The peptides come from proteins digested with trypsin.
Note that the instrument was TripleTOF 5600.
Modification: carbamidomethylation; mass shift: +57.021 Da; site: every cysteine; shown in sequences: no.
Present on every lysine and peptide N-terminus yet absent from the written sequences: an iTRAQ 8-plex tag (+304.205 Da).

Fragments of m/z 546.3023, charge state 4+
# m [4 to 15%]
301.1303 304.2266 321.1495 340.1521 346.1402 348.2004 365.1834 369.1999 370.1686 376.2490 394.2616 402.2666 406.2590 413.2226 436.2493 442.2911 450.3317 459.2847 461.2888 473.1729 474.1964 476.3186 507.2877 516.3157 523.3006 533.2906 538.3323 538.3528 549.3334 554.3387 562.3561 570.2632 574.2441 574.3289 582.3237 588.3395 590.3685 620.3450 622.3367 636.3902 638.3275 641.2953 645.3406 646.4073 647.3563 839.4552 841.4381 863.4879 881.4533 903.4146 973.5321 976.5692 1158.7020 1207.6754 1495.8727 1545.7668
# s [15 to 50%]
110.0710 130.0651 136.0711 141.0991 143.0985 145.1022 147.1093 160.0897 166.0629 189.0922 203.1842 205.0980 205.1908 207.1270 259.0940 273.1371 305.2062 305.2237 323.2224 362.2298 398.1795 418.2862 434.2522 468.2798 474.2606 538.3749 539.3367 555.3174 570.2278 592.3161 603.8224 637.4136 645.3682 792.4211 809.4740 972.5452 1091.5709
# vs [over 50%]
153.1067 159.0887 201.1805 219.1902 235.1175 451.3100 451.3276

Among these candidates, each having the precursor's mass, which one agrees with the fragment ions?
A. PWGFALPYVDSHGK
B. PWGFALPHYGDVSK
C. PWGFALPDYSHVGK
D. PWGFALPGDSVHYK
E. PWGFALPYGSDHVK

Pick B, PWGFALPHYGDVSK. The matched b and y ions number 8 for A, 13 for B, 8 for C, 8 for D and 8 for E.

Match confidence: high
Interpreted peaks: H immonium at 110.0710 | b1 at 402.2666 | y1 at 451.3100 | y2 at 538.3528 | b2 at 588.3395 | y8^2+ at 603.8224 | y3 at 637.4136 | b3 at 645.3682 | b4 at 792.4211 | y5 at 809.4740 | b5 at 863.4879 | y6 at 972.5452 | b6 at 976.5692 | y7-18 at 1091.5709 | b11 at 1545.7668